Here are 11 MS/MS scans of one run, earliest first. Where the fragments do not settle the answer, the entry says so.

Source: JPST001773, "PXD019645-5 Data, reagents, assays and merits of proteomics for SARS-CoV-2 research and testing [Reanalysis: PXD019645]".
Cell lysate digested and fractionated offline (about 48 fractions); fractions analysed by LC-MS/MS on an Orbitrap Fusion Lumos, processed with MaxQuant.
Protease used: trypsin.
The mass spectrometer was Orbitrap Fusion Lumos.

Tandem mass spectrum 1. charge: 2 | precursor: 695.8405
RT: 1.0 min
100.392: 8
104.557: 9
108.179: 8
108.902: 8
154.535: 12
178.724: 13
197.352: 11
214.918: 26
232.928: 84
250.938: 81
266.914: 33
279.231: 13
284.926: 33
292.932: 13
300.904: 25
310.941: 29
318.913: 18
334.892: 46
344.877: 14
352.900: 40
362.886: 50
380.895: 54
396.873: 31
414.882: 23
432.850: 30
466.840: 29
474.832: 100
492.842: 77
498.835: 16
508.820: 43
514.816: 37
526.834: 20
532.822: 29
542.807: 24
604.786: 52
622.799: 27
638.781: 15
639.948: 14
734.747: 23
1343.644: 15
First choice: unassigned

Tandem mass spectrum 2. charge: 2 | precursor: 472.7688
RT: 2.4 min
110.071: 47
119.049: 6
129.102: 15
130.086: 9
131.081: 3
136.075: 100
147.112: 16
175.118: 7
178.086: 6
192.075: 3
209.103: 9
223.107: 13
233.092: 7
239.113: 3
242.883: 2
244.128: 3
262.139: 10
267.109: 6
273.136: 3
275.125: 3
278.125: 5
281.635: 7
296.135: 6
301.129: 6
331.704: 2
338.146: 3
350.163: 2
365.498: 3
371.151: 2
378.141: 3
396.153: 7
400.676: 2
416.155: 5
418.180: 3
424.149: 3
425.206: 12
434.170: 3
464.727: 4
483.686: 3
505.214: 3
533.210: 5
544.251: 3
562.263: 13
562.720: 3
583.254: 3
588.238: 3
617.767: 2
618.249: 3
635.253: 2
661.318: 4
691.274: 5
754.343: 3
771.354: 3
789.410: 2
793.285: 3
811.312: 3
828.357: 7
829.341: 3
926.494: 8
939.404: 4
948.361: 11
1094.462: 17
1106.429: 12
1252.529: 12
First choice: no confident match

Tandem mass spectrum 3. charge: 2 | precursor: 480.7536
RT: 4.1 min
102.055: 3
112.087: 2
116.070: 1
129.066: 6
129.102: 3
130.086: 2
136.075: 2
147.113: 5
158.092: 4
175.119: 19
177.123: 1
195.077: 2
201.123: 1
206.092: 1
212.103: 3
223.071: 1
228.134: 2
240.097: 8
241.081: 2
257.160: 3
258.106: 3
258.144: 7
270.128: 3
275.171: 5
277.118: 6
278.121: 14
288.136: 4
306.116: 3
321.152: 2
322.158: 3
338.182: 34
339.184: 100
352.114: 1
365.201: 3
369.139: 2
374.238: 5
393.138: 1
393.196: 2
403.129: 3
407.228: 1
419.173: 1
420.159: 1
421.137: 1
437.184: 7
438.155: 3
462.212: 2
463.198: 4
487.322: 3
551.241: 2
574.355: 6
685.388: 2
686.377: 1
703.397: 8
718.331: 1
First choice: EQESLVQK
Confidence: confident
Also possible: nothing close
Chemical formula: C40H69N11O16 | Theoretical neutral mass: 959.4924 Da | Bond coverage: 6 of 7 | Stretches of unproven order: E1-Q2
Fragment assignments:
| m/z | ion |
|---|---|
| 703.397 | y6 |
| 240.097 | b2-H2O |
| 258.144 | y2-NH3 |
| 574.355 | y5 |
| 275.171 | y2 |
| 374.238 | y3 |
| 147.113 | y1 |
| 129.102 | y1-H2O |
| 102.055 | a1 |
| 257.160 | y2-H2O |
| 487.322 | y4 |
| 258.106 | b2 |
| 685.388 | y6-H2O |
| 130.086 | y1-NH3 |
| 369.139 | b3-H2O |
| 241.081 | b2-NH3 |
| 407.228 | y7-H2O++ |
| 686.377 | y6-NH3 |

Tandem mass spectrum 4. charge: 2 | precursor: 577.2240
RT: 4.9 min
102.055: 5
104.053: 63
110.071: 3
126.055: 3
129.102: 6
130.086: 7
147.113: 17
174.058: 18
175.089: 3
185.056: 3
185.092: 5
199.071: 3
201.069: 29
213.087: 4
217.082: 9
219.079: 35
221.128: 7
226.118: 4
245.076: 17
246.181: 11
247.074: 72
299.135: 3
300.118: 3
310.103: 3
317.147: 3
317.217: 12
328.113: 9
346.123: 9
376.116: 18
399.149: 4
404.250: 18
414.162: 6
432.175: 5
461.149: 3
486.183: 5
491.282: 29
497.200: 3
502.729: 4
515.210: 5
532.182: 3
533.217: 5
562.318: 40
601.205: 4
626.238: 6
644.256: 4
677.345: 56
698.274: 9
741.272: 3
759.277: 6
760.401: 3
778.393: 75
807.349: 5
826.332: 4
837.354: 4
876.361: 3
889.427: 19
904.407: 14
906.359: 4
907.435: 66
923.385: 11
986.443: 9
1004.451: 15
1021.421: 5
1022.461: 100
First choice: no reliable match

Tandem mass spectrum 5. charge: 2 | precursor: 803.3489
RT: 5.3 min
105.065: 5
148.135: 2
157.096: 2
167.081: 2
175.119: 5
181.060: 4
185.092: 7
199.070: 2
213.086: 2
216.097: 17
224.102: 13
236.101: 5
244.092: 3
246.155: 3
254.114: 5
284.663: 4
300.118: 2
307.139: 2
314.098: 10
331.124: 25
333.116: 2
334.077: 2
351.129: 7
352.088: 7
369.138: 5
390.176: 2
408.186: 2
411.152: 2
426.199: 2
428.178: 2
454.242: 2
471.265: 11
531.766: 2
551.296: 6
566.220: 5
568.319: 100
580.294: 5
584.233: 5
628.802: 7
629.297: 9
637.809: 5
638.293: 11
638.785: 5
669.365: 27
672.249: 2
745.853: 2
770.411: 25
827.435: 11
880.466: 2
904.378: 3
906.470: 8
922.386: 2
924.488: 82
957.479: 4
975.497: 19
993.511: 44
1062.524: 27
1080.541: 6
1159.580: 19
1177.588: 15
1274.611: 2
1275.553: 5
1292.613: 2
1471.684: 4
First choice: unassigned

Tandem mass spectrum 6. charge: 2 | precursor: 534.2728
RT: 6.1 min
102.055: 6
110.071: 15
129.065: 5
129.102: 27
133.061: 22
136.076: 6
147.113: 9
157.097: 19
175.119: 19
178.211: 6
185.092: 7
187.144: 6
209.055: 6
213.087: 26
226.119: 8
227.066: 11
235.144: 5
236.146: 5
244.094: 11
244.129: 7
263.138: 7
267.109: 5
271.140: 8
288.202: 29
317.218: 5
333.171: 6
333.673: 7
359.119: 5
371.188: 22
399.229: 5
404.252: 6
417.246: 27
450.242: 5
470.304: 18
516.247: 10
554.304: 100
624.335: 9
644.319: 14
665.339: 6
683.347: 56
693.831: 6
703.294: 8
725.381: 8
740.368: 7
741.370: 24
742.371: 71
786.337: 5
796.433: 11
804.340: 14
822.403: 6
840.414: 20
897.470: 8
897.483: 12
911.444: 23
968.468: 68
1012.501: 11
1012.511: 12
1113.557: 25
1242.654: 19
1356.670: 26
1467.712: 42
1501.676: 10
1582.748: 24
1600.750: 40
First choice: not identified

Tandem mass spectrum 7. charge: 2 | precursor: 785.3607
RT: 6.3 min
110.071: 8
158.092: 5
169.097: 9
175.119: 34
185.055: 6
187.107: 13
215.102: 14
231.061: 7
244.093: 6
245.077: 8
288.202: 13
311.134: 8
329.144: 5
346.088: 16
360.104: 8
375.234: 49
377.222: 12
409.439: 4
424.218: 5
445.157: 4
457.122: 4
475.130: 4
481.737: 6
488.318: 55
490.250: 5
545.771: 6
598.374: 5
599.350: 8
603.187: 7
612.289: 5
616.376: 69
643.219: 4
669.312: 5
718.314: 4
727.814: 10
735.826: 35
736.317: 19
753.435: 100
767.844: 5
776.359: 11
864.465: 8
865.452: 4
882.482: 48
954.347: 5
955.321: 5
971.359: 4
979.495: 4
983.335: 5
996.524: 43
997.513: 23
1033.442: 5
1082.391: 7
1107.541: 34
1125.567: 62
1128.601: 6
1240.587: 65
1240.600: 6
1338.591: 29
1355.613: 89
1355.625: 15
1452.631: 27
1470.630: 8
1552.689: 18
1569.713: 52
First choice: no peptide assigned

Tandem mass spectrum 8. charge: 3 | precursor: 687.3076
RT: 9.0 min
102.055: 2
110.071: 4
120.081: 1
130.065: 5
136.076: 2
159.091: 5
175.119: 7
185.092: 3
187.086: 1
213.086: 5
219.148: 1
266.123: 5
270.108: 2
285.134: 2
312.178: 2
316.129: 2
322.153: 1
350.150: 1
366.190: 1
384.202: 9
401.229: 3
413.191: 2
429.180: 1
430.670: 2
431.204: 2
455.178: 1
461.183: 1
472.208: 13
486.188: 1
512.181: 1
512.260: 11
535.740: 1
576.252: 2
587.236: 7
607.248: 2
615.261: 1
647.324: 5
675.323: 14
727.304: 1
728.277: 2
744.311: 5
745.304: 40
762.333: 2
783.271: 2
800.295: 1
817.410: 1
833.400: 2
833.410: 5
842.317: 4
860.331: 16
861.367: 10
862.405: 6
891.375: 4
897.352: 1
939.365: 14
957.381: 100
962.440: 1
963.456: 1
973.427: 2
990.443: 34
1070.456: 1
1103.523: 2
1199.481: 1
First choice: no reliable match

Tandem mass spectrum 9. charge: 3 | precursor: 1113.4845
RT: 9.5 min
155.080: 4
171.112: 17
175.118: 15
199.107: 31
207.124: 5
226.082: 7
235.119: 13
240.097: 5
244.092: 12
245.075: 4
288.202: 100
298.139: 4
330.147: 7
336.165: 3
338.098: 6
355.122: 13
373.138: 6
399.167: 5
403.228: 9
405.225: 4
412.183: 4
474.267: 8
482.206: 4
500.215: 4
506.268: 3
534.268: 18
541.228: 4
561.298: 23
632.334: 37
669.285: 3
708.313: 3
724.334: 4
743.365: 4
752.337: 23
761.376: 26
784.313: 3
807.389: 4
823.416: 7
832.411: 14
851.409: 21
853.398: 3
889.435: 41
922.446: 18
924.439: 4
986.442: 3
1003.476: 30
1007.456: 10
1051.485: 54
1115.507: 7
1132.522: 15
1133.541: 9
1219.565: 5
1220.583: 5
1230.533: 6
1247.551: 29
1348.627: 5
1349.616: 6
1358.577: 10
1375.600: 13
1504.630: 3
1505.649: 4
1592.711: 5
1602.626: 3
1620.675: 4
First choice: none found

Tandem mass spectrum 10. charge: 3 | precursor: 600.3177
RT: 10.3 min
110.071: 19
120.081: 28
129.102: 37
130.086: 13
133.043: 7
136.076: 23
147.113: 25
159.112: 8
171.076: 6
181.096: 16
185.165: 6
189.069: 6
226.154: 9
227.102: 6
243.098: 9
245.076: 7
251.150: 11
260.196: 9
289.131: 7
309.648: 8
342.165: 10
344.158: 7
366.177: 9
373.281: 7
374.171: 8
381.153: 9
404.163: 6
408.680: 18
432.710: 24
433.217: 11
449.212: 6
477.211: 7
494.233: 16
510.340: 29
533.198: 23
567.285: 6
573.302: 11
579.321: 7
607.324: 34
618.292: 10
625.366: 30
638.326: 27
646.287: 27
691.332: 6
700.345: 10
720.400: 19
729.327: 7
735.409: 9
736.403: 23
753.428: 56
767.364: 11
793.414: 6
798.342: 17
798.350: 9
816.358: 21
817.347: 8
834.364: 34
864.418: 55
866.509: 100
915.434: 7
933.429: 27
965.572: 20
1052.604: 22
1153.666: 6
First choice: unknown

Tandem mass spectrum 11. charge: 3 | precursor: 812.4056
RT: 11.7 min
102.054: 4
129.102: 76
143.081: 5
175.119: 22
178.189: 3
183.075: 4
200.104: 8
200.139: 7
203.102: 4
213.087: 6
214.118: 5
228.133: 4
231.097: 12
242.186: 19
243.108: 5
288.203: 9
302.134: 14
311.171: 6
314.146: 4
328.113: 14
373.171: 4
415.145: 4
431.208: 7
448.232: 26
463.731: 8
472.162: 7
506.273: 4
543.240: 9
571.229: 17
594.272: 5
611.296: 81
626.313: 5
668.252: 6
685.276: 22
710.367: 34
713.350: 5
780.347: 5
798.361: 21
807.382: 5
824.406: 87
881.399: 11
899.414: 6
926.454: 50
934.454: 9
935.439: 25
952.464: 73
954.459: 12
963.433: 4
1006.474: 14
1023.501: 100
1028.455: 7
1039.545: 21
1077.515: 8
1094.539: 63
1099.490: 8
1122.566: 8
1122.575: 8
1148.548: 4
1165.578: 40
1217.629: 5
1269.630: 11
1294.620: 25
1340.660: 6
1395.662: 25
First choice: no confident match